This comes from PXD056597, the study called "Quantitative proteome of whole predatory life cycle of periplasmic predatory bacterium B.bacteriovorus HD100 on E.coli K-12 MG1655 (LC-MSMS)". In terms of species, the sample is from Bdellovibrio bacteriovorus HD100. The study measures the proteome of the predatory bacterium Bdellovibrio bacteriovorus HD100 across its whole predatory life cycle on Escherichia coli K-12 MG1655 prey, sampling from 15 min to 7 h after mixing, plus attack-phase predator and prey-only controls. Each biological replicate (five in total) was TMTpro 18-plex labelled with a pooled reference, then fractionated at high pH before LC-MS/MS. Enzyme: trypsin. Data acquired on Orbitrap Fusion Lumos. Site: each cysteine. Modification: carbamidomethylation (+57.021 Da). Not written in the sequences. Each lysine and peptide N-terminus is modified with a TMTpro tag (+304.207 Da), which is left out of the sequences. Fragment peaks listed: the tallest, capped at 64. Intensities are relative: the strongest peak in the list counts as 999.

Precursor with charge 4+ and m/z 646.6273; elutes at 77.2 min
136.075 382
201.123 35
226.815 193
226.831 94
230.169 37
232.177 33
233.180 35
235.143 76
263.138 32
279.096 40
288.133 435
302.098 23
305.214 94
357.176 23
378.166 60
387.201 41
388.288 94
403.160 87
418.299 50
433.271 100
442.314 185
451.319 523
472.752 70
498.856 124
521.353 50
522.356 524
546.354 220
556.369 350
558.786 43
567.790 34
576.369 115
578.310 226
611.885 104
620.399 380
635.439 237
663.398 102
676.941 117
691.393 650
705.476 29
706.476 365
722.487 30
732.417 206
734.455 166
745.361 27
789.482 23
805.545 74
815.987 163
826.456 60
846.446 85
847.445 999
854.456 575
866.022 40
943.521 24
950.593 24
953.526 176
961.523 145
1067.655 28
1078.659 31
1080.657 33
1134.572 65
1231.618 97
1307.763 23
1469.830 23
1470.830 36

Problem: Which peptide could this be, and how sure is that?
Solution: ESGLYVYDIQDLKK
Confidence: 99%

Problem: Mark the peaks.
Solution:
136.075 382 imm(Y)
201.123 35 unknown
226.815 193 unknown
226.831 94 unknown
230.169 37 unknown
232.177 33 unknown
233.180 35 unknown
235.143 76 internal-YV-CO
263.138 32 internal-YV
279.096 40 internal-YD
288.133 435 unknown
302.098 23 unknown
305.214 94 intact tag
357.176 23 internal-DIQ
378.166 60 internal-VYD
387.201 41 unknown
388.288 94 unknown
403.160 87 unknown
418.299 50 unknown
433.271 100 unknown
442.314 185 y2++
451.319 523 y1
472.752 70 unknown
498.856 124 y3++
521.353 50 unknown
522.356 524 unknown
546.354 220 unknown
556.369 350 y4++
558.786 43 unknown
567.790 34 unknown
576.369 115 unknown
578.310 226 b3
611.885 104 y5-NH3++
620.399 380 y5++
635.439 237 unknown
663.398 102 a4
676.941 117 y6++
691.393 650 b4
705.476 29 unknown
706.476 365 unknown
722.487 30 unknown
732.417 206 unknown
734.455 166 y7++
745.361 27 unknown
789.482 23 internal-QDLK
805.545 74 unknown
815.987 163 y8++
826.456 60 unknown
846.446 85 unknown
847.445 999 unknown
854.456 575 b5
866.022 40 unknown
943.521 24 unknown
950.593 24 unknown
953.526 176 b6
961.523 145 unknown
1067.655 28 unknown
1078.659 31 unknown
1080.657 33 unknown
1134.572 65 unknown
1231.618 97 b8
1307.763 23 unknown
1469.830 23 unknown
1470.830 36 unknown

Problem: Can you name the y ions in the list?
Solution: y1, y2, y3, y4, y5, y6, y7 and y8.

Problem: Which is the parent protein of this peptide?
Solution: TsaA-like domain-containing protein (Bd2256, Q6MKX1), residues 236 to 249.

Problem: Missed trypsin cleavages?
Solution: The sequence shows 1: after K13.